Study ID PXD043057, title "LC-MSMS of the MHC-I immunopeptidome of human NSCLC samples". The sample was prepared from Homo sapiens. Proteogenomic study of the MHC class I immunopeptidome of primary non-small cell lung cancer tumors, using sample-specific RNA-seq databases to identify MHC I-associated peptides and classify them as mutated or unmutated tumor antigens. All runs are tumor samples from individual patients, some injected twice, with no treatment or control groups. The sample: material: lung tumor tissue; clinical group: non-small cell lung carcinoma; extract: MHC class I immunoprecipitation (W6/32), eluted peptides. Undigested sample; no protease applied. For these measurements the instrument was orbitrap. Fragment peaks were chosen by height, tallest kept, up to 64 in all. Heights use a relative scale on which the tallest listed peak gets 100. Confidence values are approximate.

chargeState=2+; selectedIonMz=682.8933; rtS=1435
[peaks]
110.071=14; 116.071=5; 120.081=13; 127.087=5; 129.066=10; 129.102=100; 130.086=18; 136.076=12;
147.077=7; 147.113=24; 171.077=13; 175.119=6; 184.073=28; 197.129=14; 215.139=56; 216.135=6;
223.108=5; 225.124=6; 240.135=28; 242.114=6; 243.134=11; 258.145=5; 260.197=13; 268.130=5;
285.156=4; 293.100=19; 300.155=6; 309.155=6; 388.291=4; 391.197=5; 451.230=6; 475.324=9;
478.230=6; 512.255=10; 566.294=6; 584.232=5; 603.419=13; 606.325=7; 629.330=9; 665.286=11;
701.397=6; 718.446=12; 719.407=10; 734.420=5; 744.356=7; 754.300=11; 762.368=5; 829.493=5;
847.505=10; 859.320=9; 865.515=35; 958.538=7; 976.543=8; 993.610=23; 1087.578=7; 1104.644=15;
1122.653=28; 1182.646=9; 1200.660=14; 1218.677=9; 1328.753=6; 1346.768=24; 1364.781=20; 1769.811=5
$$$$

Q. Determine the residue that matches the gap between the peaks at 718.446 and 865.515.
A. Between the peaks lies a gap of 147.069, matching phenylalanine (F), for which the residue mass is 147.068.

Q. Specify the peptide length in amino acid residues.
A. It contains 11 residues.

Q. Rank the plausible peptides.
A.
  EIEKFDKSKLK | 0.99

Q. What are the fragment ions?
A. imm(F) = 120.081, y1-H2O+ = 129.102, y1-NH3+ = 130.086, y1+ = 147.113, a2+ = 215.139, internal KS = 216.135, b2-H2O+ = 225.124, internal EK-H2O = 240.135, b2+ = 243.134, internal EK = 258.145, y2+ = 260.197, y3+ = 388.291, internal KFD = 391.197, y4+ = 475.324, internal FDKS = 478.230, y5+ = 603.419, b5-H2O+ = 629.330, y6+ = 718.446, b6-H2O+ = 744.356, b6+ = 762.368, y7-H2O+ = 847.505, y7+ = 865.515, y8+ = 993.610, b9-H2O+ = 1087.578, y9-H2O+ = 1104.644, y9+ = 1122.653, b10-H2O+ = 1200.660, b10+ = 1218.677, parent+ = 1364.781

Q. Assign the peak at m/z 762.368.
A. Ion: b6+. m/z: 762.368. Corresponds to the first 6 residues (EIEKFD), charge 1+.

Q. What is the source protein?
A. Thymosin beta-4, Y-chromosomal (TMSB4Y, O14604), residues 9 to 19 (other genes whose proteins hold it: 1).